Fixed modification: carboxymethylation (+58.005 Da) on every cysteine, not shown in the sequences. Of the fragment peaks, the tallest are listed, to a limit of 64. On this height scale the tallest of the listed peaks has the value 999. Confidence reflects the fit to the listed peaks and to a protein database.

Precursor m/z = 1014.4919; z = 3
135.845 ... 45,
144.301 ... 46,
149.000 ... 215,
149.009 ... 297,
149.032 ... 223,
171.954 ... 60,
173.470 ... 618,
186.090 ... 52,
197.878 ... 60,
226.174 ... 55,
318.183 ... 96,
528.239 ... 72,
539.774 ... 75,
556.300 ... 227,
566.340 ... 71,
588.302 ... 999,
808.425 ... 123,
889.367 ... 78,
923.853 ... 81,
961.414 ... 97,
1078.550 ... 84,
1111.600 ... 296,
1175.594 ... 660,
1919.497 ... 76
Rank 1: GFIYLDVPISDDSCIAVPPLEGFVM[Oxidation]NR (0.60)
Measured neutral mass: 3040.454 Da
Explained peaks: y9 (1078.550), y9++ (539.774), y10 +P (1175.594), y10++ (588.302), b3 +GFI (318.183), b7 (808.425), y10-CH4SO (1111.600), y10-CH4SO++ (556.300)

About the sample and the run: Sample organism: Homo sapiens. Recorded for this sample: material: immortalized podocytes, streptavidin pulldown; treatment: BioID bait Cdc42; genotype: wild type. Proteins were digested with trypsin. The peptides were measured on Orbitrap Fusion.